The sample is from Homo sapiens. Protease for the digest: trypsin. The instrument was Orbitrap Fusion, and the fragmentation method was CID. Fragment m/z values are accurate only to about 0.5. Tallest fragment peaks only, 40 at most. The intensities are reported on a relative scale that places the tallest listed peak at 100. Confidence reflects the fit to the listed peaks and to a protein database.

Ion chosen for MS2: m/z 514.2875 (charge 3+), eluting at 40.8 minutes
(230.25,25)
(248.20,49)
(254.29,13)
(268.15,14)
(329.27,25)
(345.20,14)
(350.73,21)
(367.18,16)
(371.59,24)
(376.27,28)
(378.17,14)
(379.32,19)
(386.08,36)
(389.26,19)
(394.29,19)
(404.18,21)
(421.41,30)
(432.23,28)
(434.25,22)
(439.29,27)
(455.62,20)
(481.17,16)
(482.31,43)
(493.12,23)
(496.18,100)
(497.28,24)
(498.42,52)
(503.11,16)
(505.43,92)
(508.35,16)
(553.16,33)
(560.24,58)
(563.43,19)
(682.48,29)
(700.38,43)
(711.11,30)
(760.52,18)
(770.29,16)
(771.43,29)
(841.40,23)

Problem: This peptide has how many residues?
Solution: The peptide is 12 residues long.

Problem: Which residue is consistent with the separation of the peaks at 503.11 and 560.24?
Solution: Here the gap is 57.13, a match for glycine (G) with its residue mass of 57.02.

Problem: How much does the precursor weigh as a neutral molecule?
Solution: Multiplying (m/z − 1.00728) by 3 gives a neutral mass of 1539.841 Da.

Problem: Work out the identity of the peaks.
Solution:
345.20  y2
482.31  y3
553.16  y4
700.38  y5
350.73  y5^2
771.43  y6
563.43  y10^2
503.11  b3
560.24  b4
841.40  b7
421.41  b7^2
386.08  y6^2 or b6^2
508.35  prec-H2O^3

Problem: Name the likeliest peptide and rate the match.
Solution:
1) [TMT6plex]-EGSGPIAFAHK[Acetyl]R, 99%

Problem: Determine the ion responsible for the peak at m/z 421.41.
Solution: The signal at m/z 421.41 corresponds to b7^2, namely the first 7 residues (EGSGPIA), charge 2+.